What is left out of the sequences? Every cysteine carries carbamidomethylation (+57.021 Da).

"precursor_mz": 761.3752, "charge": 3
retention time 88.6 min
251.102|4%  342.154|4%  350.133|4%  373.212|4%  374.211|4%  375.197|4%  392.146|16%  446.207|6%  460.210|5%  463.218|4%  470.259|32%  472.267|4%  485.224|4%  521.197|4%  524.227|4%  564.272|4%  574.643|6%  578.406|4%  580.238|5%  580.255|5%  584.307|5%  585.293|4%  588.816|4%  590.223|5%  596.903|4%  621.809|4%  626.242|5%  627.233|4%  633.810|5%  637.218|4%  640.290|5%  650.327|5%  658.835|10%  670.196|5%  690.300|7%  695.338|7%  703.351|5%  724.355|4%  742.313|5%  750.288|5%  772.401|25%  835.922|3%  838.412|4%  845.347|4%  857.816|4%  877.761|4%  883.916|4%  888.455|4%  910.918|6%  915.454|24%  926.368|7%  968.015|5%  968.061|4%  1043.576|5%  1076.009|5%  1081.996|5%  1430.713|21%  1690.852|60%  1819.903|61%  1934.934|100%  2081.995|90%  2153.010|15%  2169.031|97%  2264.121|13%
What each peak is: 1934.93 = y16; 2169.03 = y18; 2082.00 = y17; 1819.90 = y15; 1690.85 = y14; 470.26 = y4; 772.40 = y13++; 915.45 = y8; 1430.71 = y12; 392.15 = internal FDE; 658.84 = y11++; 584.31 = y5; 650.33 = y11-NH3++; 1076.01 = y18-H2O++; 463.22 = b4; 724.36 = b12-NH3++; 373.21 = y3; 350.13 = internal SFD
Top hit: LSFDEFLNCLKPSFNPPEK (99%)
Precursor mass error: -2.2 ppm
Matched intensity: 71%
Cleavages seen: 12 of 18
Protein match: Follistatin-related protein 1 (LOC106582116, A0A1S3NY85)
Order not shown by the fragments: C9-K11, P12-F14, P17-K19

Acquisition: Digestion of the proteins employed trypsin. These spectra were measured on timsTOF Pro.